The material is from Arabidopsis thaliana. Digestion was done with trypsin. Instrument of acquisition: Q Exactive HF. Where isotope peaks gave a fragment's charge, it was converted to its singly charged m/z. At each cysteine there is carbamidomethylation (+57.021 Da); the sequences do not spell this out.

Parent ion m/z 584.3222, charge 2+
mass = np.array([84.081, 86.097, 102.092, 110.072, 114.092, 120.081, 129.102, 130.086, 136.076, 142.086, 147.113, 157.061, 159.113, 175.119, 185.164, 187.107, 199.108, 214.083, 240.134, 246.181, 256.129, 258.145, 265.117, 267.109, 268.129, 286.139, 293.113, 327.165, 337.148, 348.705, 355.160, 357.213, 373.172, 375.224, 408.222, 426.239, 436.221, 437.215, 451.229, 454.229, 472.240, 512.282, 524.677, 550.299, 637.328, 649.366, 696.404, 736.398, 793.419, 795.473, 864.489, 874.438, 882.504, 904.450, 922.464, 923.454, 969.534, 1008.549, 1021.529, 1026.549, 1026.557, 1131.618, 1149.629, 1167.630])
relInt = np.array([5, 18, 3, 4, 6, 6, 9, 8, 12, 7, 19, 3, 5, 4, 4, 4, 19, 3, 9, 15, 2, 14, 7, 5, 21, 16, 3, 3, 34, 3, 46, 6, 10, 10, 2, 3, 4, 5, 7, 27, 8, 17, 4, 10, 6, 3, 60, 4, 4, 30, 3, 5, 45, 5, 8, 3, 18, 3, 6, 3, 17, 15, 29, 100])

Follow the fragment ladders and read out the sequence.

The precursor appears at m/z 584.3222 with charge 2+; its neutral mass is 1166.630 Da.

y-ion ladder, read starting at the C-terminus, from H2O plus a proton (19.018):
y1 147.113: +128.095 = K
y2 246.181: +99.068 = V
y3 375.224: +129.043 = E
y4 512.282: +137.058 = H
y6 696.404: +184.122 = a gap, perhaps A + L/I
y7 795.473: +99.069 = V
y8 882.504: +87.031 = S
y9 969.534: +87.030 = S
y10 1026.557: +57.023 = G
Step from the last y ion to MH+: 141.08 = L/I with the terminal +27.99

Start at 1.007 (a proton) and follow the b series from the N-terminus:
b1 142.086: +141.079 = L/I with the terminal +27.99
b2 199.108: +57.022 = G
b3 286.139: +87.031 = S
b4 373.172: +87.033 = S
b5 472.240: +99.068 = V
b? 793.419: +321.179 = a gap, left open
b? 922.464: +129.045 = E
b? 1021.529: +99.065 = V
Delta mass, final b ion to full peptide (MH+ minus water): 128.10 = K

These singly charged ions give only part of the sequence: [Formyl]-LGSSV{184.122}HEVK. Leu and Ile weigh the same, so both are written L.

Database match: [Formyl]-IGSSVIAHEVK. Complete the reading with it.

184.122: IA, 184.121 by calculation
Its calculated mass is 1166.630 Da, and the precursor gives 1166.630.

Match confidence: 90%
Fragment matches:
m/z 1167.630: p
m/z 696.404: y_6
m/z 355.160: b_4-H2O
m/z 882.504: y_8
m/z 795.473: y_7
m/z 454.229: b_5-H2O
m/z 268.129: b_3-H2O
m/z 147.113: y_1
m/z 199.108: b_2
m/z 86.097: imm L/I
m/z 969.534: y_9
m/z 512.282: y_4
m/z 1026.557: y_10
m/z 286.139: b_3
m/z 246.181: y_2
m/z 258.145: a_3
m/z 373.172: b_4
m/z 375.224: y_3
m/z 129.102: y_1-H2O
m/z 472.240: b_5
m/z 130.086: y_1-NH3
m/z 922.464: b_9
m/z 451.229: IAHE internal
m/z 142.086: b_1
m/z 114.092: a_1
m/z 1021.529: b_10
m/z 357.213: y_3-H2O
m/z 84.081: imm K-NH3
m/z 437.215: AHEV internal
m/z 904.450: b_9-H2O
m/z 267.109: HE internal
m/z 159.113: SV-CO internal
m/z 110.072: imm H
m/z 793.419: b_8
m/z 187.107: SV internal
m/z 1008.549: y_10-H2O
m/z 864.489: y_8-H2O
m/z 348.705: y_6²⁺